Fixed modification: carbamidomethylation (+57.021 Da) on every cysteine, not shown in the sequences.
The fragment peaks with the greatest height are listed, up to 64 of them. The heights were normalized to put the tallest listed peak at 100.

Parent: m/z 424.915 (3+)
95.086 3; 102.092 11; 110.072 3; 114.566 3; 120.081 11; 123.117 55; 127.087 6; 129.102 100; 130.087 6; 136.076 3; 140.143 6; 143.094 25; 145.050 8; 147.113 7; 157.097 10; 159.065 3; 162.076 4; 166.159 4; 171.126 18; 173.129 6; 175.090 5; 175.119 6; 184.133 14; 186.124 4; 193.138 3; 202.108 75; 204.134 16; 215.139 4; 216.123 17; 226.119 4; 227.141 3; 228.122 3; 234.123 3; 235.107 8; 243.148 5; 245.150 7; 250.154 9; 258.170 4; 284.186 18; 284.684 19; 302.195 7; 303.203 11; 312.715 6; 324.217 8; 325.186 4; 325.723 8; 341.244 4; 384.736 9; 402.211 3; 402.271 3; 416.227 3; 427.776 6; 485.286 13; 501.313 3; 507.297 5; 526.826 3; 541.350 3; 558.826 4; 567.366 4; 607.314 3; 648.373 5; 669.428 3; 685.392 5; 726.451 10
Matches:
1) GVDFKGPGLVVGK (near certain)
Mods: none | Monoisotopic mass: 1271.7238 Da | Bonds covered: 9 of 12 | Taxon: Ectocarpus siliculosus | Observed mass: 1271.723 Da
Peak assignments: {"imm. F": 120.081, "a2": 129.102, "y1-NH3": 130.087, "y1": 147.113, "b2": 157.097, "y2-H2O": 186.124, "y2": 204.134, "y3": 303.203, "int GPGL": 325.186, "y4": 402.271, "y9 2+": 427.776, "y10 2+": 501.313, "y11 2+": 558.826, "y7": 669.428, "y8": 726.451}

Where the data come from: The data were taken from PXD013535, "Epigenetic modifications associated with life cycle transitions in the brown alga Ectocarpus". Sample species: Ectocarpus siliculosus. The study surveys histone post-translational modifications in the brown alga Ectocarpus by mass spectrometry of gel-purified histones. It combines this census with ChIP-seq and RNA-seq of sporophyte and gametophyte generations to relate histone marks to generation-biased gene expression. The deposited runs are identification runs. For digestion, trypsin was used. The fragmentation method was HCD, and the measurements were made on Q Exactive HF-X.